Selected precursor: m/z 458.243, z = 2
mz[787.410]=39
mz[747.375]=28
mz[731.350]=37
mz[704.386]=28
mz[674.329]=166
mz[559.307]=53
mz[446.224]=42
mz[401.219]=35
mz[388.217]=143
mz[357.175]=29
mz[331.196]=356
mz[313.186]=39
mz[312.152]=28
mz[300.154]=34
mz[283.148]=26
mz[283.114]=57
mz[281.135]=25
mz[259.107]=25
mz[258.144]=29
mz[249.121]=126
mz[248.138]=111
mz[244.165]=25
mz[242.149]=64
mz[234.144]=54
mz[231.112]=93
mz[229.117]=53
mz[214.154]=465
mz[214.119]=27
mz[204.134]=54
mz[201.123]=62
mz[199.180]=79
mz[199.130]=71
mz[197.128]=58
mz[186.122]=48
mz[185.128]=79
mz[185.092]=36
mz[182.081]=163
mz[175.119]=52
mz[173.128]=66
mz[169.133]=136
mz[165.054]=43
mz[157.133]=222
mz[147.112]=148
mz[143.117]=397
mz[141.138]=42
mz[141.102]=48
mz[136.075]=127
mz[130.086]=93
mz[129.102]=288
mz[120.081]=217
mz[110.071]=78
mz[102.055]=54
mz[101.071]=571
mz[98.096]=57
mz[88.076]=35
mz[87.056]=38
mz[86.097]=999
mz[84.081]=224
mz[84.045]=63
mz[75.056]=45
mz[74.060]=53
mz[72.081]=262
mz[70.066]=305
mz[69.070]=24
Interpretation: [+57.0215]-ALDLDPSK
Probability correct: 90%
Modifications: carbamidomethylation on the N-terminus
Calculated mass: 914.4709 Da
Matched intensity: 54%
Cleavages seen: 7 of 7
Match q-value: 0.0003
Precursor neutral mass: 914.471 Da
Assigned peaks: 70.066: immonium P, 84.081: immonium K-NH3, 86.097: immonium L/I, 101.071: a1, 129.102: y1-H2O, 130.086: y1-NH3, 147.112: y1, 185.092: int. PS, 201.123: int. LD-CO, 214.154: a2, 229.117: int. LD, 234.144: y2, 242.149: b2, 313.186: y3-H2O, 331.196: y3, 357.175: b3, 446.224: y4, 559.307: y5, 674.329: y6, 787.410: y7

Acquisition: Sample conditions: material: liver. Enzymatic digestion was performed using trypsin. Acquired with HCD fragmentation.